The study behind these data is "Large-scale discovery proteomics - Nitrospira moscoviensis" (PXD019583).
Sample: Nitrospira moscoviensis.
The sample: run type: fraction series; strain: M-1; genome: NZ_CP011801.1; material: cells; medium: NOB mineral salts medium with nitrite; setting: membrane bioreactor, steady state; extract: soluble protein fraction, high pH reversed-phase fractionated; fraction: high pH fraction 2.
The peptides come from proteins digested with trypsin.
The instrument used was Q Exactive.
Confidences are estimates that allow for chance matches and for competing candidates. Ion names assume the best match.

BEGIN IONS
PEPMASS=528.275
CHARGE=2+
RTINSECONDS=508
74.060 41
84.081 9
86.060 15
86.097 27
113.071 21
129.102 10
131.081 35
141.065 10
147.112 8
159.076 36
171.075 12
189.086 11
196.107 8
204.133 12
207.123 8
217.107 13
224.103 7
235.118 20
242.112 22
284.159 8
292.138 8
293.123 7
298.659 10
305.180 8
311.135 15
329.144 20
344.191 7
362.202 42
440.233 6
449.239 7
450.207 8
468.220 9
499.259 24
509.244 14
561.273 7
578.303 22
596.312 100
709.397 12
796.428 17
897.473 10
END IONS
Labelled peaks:
| m/z | ion |
|---|---|
| 74.06 | imm(T) |
| 84.08 | imm(K-NH3) |
| 86.10 | imm(L/I) |
| 129.10 | y(1)-H2O |
| 131.08 | a(2) |
| 141.07 | b(2)-H2O |
| 147.11 | y(1) |
| 159.08 | b(2) |
| 171.08 | TS-H2O internal |
| 189.09 | TS internal |
| 204.13 | y(2) |
| 207.12 | PH-CO internal |
| 235.12 | PH internal |
| 242.11 | b(3)-H2O |
| 292.14 | PHG internal |
| 298.66 | y(6)^2+ |
| 305.18 | y(3) |
| 329.14 | b(4)-H2O |
| 344.19 | y(4)-H2O |
| 362.20 | y(4) |
| 440.23 | y(9)-H2O^2+ |
| 449.24 | y(9)^2+ |
| 450.21 | PHGTG internal |
| 499.26 | y(5) |
| 578.30 | y(6)-H2O |
| 596.31 | y(6) |
| 709.40 | y(7) |
| 796.43 | y(8) |
| 897.47 | y(9) |
ID: GTTSLPHGTGK
How sure: high
Other candidates: none close
Bond coverage: 9 of 10
Protein match: Large ribosomal subunit protein uL1 (rplA, A0A0K2G9K8)
Neutral mass: 1054.535 Da
Order not fixed by the main ion series: G1-T2